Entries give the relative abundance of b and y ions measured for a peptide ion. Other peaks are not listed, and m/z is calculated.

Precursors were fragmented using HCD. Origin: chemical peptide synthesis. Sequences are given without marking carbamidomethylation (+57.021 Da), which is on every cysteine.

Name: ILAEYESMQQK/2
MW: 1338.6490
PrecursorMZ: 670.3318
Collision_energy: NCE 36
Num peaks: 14
147.113 8 y1
227.175 100 b2
275.171 18 y2
298.213 21 b3
403.230 18 y3
427.255 4 b4
457.208 2 y7++
534.270 22 y4
621.302 53 y5
750.345 33 y6
913.408 41 y7
1042.451 22 y8
1113.488 57 y9
1226.572 10 y10

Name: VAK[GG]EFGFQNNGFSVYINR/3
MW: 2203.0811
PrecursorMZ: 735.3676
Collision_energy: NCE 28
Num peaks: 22
171.113 15 b2
175.119 7 y1
283.158 2 y4++
289.162 22 y2
332.692 1 y5++
402.246 28 y3
413.251 21 b3
447.229 5 b7++
449.743 3 y7++
511.259 6 b8++
542.293 13 b4
565.309 98 y4
568.280 5 b9++
664.378 46 y5
689.362 22 b5
746.383 16 b6
751.410 100 y6
893.452 23 b7
898.478 38 y7
955.500 39 y8
1021.510 14 b8
1135.553 4 b9

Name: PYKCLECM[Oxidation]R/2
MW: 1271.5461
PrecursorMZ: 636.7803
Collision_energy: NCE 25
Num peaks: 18
175.119 4 y1
261.123 35 b2
322.154 2 y2
389.218 28 b3
442.675 1 y6++
482.185 18 y3
506.722 100 y7++
549.249 14 b4
588.254 45 y8++
611.228 21 y4
662.333 11 b5
724.312 23 y5
791.376 13 b6
884.342 77 y6
951.406 2 b7
1012.437 40 y7
1098.442 2 b8
1175.501 6 y8

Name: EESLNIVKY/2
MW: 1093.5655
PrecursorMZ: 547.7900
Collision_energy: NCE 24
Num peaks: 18
182.081 42 y1
259.092 20 b2
310.176 100 y2
346.124 3 b3
375.231 3 y6++
409.245 48 y3
418.747 8 y7++
457.253 2 b8++
459.209 1 b4
522.329 28 y4
573.251 3 b5
636.372 52 y5
686.336 8 b6
749.456 9 y6
785.404 11 b7
836.488 43 y7
913.499 3 b8
965.530 2 y8

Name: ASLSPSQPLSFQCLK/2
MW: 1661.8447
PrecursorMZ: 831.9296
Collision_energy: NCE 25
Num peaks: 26
147.113 3 y1
159.076 4 b2
260.197 2 y2
272.160 7 b3
359.193 25 b4
420.228 6 y3
456.245 2 b5
496.765 2 y8++
543.277 2 b6
548.286 6 y4
560.795 2 y9++
652.837 100 y11++
671.336 12 b7
695.354 7 y5
696.353 41 y12++
752.895 5 y13++
768.389 1 b8
782.387 13 y6
796.411 2 y14++
881.473 2 b9
895.471 3 y7
992.523 85 y8
1120.582 5 y9
1207.614 9 y10
1304.667 62 y11
1391.699 9 y12

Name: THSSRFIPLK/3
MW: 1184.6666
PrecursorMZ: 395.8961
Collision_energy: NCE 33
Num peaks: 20
147.113 93 y1
179.128 2 y3++
239.114 80 b2
260.197 18 y2
285.143 33 b5++
326.146 4 b3
357.250 34 y3
358.677 79 b6++
415.219 100 b7++
430.771 4 y7++
463.746 14 b8++
470.334 2 y4
474.287 39 y8++
520.288 2 b9++
542.817 7 y9++
569.279 9 b5
716.347 33 b6
829.432 40 b7
860.535 2 y7
947.567 5 y8

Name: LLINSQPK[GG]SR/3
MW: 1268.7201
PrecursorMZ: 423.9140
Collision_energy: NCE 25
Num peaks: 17
175.119 2 y1
227.175 28 b2
262.151 8 y2
301.174 31 y4++
340.259 4 b3
365.204 1 y5++
408.720 4 y6++
454.302 4 b4
465.741 10 y7++
504.289 5 y3
522.283 19 y8++
541.334 5 b5
578.825 6 y9++
601.342 100 y4
729.400 5 y5
816.432 14 y6
930.475 8 y7

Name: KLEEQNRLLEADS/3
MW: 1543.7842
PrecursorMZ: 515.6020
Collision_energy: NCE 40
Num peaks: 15
106.050 100 y1
221.077 32 y2
242.186 12 b2
371.229 8 b3
449.741 37 b7++
500.271 3 b4
506.283 27 b8++
562.825 22 b9++
627.346 27 b10++
628.330 3 b5
662.865 5 b11++
720.378 7 b12++
742.373 7 b6
898.474 5 b7
1011.558 3 b8

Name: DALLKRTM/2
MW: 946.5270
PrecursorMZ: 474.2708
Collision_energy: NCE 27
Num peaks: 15
150.058 2 y1
187.071 31 b2
251.106 4 y2
300.155 47 b3
324.697 13 y5++
349.221 4 b6++
381.239 71 y6++
399.745 8 b7++
407.207 19 y3
413.239 5 b4
416.757 52 y7++
535.302 80 y4
648.386 100 y5
697.436 3 b6
761.470 31 y6